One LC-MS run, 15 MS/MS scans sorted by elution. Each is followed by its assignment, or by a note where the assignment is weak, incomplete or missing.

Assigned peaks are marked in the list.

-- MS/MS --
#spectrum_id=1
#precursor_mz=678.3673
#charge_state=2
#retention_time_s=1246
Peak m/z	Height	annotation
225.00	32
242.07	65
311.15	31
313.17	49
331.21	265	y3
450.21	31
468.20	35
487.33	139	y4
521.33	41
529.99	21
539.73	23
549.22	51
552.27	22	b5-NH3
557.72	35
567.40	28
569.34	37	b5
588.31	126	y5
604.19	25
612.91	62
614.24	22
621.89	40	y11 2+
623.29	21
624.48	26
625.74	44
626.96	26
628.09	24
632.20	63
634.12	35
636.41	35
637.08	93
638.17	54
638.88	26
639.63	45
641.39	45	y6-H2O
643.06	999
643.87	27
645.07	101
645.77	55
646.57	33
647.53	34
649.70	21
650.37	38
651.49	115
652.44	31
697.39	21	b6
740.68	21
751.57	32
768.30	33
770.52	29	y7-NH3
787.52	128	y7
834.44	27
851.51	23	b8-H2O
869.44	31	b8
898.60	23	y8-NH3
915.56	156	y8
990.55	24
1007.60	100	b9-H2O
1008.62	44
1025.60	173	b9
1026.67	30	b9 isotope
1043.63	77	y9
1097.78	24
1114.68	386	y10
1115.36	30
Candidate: IQAQQQATK(+27.99)PSK (fairly confident, 90%)

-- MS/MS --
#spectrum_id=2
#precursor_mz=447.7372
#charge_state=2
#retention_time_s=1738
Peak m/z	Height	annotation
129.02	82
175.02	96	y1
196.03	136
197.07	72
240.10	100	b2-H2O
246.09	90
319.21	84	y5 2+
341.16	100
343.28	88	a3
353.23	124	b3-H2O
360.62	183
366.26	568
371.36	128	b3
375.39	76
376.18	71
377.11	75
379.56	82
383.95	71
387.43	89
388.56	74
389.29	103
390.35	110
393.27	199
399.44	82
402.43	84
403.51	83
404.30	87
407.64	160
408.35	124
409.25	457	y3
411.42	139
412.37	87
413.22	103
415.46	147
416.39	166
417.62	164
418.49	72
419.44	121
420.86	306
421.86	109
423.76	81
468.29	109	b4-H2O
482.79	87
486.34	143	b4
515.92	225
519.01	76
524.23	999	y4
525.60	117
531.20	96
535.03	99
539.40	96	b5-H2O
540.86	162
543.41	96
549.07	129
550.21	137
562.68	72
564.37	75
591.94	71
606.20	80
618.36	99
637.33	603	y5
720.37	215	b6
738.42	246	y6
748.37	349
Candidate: K(+27.99)TLDAYR (tentative, 55%); (+27.99)-KTLDAYR (doubtful, 25%); other (doubtful, 20%)
The fragments leave the site open.

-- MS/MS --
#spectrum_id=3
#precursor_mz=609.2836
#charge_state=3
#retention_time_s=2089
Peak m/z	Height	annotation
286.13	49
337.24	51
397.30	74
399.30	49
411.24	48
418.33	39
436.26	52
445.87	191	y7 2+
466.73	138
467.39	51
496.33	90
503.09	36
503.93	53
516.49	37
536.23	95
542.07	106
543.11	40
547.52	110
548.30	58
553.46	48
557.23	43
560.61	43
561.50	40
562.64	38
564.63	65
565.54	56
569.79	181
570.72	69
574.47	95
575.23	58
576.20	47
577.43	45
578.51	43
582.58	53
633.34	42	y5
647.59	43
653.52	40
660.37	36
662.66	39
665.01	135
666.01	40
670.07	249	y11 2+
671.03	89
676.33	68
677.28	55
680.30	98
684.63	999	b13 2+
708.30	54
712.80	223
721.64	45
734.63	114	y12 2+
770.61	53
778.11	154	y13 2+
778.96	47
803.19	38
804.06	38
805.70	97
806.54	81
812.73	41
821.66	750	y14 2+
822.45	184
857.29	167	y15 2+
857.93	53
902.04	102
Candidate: IASSEFADDPC(+57.02)SSVK(+57.02)R (tentative, 60%); other (tentative, 40%)

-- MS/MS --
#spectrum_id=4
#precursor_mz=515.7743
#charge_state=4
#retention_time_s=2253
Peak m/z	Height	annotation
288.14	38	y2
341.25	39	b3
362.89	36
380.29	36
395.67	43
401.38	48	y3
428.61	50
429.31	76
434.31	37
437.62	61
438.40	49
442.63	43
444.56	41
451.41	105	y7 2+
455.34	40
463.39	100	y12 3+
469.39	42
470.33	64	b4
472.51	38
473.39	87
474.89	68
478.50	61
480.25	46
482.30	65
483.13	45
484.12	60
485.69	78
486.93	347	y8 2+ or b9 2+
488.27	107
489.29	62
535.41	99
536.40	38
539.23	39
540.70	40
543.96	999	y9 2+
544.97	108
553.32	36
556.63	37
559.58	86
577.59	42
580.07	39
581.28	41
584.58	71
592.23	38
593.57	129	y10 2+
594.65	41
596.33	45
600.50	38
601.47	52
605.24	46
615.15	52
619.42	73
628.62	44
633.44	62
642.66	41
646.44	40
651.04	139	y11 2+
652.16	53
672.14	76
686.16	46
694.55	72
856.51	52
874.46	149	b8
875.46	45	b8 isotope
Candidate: KLVESDSDVNANKEELLR via the M+1 peak (confident, 99%)

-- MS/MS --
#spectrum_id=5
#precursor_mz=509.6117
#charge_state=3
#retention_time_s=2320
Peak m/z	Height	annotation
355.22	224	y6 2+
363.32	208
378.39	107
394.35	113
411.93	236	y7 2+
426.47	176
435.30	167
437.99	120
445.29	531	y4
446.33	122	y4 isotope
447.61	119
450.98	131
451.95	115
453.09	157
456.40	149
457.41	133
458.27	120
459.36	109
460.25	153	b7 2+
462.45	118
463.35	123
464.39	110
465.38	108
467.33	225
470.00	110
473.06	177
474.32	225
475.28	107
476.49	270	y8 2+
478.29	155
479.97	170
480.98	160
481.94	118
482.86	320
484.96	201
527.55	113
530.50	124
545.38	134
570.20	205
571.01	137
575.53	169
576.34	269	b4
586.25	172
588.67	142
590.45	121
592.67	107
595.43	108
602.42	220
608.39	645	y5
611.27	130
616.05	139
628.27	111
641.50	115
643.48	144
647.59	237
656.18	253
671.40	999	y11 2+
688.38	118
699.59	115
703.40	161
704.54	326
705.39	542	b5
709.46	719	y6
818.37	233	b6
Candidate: K(+57.02)FQDEITYGLKK (tentative, 55%); (+57.02)-KFQDEITYGLKK (doubtful, 10%); other (doubtful, 35%)
The fragments leave the site open.

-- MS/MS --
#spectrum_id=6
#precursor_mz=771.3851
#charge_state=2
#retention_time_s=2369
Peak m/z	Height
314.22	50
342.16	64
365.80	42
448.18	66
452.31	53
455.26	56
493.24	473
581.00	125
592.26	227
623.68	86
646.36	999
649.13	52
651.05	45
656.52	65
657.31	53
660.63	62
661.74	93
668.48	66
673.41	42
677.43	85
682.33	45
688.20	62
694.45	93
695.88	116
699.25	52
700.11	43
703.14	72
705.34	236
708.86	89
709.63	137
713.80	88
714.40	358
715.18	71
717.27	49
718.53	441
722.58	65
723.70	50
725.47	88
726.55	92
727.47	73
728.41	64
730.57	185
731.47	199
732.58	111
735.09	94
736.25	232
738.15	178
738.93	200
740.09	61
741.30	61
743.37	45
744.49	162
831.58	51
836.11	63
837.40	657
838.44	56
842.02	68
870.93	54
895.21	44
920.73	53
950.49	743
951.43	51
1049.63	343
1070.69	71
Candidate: no reliable match

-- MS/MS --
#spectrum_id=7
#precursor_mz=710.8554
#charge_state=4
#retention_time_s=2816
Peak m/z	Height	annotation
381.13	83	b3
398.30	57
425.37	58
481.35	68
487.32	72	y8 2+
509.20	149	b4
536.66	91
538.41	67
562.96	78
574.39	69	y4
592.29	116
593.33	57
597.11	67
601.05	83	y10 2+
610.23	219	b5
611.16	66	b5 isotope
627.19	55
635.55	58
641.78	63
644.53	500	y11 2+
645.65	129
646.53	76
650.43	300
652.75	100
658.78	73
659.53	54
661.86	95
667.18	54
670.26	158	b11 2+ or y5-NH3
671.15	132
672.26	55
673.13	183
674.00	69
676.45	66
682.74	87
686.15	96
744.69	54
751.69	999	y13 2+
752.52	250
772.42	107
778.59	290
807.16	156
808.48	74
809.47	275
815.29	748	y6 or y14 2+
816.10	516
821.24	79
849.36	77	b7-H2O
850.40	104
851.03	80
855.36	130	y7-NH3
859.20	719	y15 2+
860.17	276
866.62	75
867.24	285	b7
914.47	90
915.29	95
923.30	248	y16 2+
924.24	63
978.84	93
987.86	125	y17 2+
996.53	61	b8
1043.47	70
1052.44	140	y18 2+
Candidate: (+27.99)-SQHQTKEEQSQITSQVTGQIGWRR (fairly confident, 85%); other (doubtful, 15%)

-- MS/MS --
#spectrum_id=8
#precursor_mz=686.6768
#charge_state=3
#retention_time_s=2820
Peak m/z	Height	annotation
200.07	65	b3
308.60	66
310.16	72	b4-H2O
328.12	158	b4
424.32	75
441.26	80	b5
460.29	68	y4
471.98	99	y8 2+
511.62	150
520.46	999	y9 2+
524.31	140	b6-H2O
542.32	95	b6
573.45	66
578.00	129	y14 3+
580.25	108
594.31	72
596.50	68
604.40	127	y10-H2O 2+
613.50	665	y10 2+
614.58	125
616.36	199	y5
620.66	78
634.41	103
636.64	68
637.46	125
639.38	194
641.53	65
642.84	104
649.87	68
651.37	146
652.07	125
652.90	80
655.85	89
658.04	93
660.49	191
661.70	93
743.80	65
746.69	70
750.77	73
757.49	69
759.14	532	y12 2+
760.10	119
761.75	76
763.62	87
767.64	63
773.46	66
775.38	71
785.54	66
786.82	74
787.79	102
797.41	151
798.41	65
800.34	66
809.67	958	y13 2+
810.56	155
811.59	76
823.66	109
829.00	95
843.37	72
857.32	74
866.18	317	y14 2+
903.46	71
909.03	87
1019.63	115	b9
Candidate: (+27.99)-GGGQITYKWPPNDRPSTR (leaning, 80%); other (doubtful, 20%)

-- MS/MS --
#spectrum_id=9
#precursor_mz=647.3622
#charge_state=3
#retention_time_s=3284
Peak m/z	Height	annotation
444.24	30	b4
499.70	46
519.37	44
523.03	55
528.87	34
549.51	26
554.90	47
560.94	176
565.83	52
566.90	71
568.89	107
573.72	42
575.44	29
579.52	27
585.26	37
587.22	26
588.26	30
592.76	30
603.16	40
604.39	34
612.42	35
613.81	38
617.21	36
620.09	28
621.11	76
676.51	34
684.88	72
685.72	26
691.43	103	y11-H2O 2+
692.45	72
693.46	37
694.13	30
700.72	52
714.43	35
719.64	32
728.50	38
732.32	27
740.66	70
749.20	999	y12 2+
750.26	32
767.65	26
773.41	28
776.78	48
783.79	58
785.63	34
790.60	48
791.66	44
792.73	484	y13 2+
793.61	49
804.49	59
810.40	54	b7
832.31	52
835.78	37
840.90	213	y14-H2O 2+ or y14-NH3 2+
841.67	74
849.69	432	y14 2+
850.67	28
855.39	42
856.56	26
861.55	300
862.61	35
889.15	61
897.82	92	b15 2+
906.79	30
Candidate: (+27.99)-TINSPLRPNQVIRFEK (leaning, 80%); T(+27.99)INSPLRPNQVIRFEK (doubtful, 5%); other (doubtful, 15%)
The fragments leave the site open.

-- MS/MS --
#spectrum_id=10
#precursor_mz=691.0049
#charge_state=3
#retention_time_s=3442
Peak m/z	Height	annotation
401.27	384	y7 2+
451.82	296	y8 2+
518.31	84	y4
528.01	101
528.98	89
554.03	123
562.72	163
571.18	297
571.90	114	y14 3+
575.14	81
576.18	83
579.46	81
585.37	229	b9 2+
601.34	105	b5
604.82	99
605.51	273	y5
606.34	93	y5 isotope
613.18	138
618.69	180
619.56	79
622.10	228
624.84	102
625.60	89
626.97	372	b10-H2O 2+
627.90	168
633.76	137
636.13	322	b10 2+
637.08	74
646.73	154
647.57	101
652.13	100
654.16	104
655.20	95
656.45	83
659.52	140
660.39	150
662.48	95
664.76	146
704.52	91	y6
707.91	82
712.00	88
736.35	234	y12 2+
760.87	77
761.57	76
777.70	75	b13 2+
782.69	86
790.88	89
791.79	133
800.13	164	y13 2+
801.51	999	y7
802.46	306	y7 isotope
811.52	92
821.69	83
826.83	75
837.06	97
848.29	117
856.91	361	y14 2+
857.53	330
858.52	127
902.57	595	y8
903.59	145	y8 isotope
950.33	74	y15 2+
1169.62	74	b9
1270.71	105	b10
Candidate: DGWNQNH(+57.02)FITPVSTLER (leaning, 70%); other (doubtful, 30%)

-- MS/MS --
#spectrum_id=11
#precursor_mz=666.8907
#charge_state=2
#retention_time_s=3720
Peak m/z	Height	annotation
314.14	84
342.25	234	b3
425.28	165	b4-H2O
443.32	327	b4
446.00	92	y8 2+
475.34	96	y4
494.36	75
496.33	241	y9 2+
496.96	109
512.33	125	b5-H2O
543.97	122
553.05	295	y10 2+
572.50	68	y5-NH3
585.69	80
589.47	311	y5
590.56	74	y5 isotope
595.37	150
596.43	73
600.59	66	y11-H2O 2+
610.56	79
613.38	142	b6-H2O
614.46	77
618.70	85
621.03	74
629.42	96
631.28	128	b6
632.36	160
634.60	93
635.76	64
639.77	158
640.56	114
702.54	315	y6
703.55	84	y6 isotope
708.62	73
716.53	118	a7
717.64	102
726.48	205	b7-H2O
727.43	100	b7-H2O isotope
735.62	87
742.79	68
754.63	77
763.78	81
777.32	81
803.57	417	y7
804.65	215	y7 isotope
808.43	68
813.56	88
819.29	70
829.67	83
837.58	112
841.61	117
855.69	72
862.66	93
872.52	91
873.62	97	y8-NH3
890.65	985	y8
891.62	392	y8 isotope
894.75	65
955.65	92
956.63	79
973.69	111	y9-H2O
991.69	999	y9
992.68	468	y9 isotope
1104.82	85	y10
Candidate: (+27.99)-SLLTSTINSIKK (fairly confident, 85%); other (doubtful, 15%)

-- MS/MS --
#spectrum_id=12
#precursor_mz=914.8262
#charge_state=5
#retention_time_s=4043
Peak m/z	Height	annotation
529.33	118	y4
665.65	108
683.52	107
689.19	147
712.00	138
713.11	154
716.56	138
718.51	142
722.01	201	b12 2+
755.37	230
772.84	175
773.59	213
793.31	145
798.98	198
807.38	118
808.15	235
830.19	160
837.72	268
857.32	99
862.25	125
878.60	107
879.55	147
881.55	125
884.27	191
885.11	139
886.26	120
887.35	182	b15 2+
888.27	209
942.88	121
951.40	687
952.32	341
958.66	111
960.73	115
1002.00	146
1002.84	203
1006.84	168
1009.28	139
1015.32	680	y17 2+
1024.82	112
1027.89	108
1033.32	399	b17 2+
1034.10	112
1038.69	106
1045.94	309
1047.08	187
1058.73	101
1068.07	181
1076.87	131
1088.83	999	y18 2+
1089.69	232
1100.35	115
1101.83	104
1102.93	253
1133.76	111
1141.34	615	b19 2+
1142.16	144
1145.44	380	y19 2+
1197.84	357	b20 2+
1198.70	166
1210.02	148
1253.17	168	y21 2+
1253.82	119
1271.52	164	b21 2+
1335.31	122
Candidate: KPQSYEDHIESQSEDQ(+0.98)YSELFQVQEITTDDIDLEPEKR (doubtful, 30%); KPQSYEDHIESQSEDQYSELFQVQEITTDDIDLEPEKR via the M+1 peak (doubtful, 15%); KPQ(+0.98)SYEDHIESQSEDQYSELFQVQEITTDDIDLEPEKR (doubtful, 15%); KPQSYEDHIESQ(+0.98)SEDQYSELFQVQEITTDDIDLEPEKR (doubtful, 10%); other (doubtful, 30%)

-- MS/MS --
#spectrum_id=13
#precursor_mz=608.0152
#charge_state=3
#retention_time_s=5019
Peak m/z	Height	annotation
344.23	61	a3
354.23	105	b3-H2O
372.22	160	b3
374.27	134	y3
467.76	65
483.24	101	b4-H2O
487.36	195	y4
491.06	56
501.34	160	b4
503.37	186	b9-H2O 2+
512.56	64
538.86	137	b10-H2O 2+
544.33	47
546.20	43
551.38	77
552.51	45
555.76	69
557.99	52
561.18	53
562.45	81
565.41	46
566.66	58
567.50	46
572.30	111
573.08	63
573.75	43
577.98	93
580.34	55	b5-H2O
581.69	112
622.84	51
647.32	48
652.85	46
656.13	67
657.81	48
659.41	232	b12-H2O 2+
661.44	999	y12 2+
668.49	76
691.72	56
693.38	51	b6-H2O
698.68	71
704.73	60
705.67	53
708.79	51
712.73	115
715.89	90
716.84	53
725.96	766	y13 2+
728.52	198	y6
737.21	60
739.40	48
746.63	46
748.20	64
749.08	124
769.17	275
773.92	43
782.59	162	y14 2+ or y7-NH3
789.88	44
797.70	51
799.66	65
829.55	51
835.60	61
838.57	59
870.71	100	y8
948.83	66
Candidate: (+27.99)-ETLEPLIQAAQLLQVK (leaning, 80%); ET(+27.99)LEPLIQAAQLLQVK (doubtful, 5%); other (doubtful, 15%)
The fragments leave the site open.

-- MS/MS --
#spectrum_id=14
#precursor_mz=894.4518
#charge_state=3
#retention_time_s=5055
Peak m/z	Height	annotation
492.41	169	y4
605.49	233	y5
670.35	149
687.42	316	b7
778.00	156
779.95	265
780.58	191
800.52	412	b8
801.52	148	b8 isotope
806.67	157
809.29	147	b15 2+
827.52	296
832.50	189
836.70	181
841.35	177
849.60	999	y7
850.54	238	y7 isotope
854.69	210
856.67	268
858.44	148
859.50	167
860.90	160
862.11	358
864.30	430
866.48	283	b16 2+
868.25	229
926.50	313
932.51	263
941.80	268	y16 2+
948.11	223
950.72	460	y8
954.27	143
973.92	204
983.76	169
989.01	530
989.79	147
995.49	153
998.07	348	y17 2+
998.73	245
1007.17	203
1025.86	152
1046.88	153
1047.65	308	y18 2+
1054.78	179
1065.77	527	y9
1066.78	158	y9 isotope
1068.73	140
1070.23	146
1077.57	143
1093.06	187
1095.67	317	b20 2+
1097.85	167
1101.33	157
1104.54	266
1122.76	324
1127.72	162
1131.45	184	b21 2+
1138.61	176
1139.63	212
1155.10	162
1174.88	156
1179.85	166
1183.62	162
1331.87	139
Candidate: DAEASNVLVGE(+57.02)VDFLDTPFIAFVR (doubtful, 15%); DAEASNVLVGEVD(+57.02)FLDTPFIAFVR (doubtful, 15%); DAEASNVLVGEVDFLD(+57.02)TPFIAFVR (doubtful, 5%); other (leaning, 65%)
The fragments leave the site open.

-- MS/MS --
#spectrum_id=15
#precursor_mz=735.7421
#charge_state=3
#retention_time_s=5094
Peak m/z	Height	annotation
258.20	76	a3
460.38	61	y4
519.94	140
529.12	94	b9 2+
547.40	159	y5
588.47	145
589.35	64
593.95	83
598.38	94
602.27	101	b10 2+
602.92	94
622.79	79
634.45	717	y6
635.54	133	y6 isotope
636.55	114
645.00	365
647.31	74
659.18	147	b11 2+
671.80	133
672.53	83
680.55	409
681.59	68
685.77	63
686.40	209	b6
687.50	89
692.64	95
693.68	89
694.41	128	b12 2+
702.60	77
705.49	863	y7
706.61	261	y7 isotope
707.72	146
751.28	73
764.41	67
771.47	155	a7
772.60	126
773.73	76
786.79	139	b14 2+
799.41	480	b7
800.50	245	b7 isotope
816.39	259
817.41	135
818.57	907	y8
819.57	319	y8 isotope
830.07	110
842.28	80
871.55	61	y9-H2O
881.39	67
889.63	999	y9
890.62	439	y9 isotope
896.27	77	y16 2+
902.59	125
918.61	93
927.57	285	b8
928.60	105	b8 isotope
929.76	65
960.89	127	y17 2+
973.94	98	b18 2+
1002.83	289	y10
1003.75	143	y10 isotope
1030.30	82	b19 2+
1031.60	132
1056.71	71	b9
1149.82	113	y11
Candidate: (+27.99)-GSIEDRLKEFLALASSSLLK (leaning, 80%); GS(+27.99)IEDRLKEFLALASSSLLK (doubtful, 5%); other (doubtful, 15%)
The fragments leave the site open.

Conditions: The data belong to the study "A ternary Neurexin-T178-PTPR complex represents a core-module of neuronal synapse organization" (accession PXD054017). Species in the dataset: Mus musculus and Rattus norvegicus. Multi-epitope affinity purifications with many antibodies against synaptic proteins, using solubilized mouse brain membranes, were analysed by label-free MS to map trans-synaptic protein networks; IgG and target-knockout APs serve as negative controls. Knockdown of the tetraspanin T178B in cultured neurons tested its role in the Neurexin-T178-PTPR core module. Conditions of this sample: material: brain membrane fraction; treatment: affinity purification with anti-RTN4R; method: Orbitrap Elite, CID top10. The protease here was trypsin. Expect fragment mass errors of up to 0.5 m/z.